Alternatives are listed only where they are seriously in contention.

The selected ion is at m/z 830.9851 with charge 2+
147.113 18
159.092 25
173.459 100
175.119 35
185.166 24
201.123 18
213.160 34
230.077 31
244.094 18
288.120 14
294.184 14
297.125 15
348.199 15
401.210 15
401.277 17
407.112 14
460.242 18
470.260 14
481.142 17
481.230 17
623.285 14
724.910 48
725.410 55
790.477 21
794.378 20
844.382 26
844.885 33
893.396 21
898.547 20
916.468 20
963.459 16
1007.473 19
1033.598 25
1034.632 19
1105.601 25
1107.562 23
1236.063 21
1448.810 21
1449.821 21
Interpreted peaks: 175.119: y1 +R, 790.477: y6, 1033.598: y8 +DK, 1448.810: y12, 724.910: y12^2, 213.160: b2 +IV, 185.166: a2, 725.410: y12^2 iso1, 1449.821: y12 iso1
Best candidate: IVTSNLDKFLELLR (confidence 90%)
Modifications: none; Theoretical neutral mass: 1659.9560 Da; Precursor error: -0.2 ppm; Bonds covered: 4 of 13; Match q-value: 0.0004; From protein: Transmembrane protein 214 (Tmem214, Q8BM55); Observed mass: 1659.956 Da

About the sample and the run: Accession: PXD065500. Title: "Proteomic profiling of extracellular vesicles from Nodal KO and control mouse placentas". The sample was obtained from Mus musculus. Sample conditions: material: placental extracellular vesicles; time: embryonic day 10.5; extract: size exclusion chromatography EVs, gel band. The digest was prepared with trypsin. Data were collected on Orbitrap Fusion.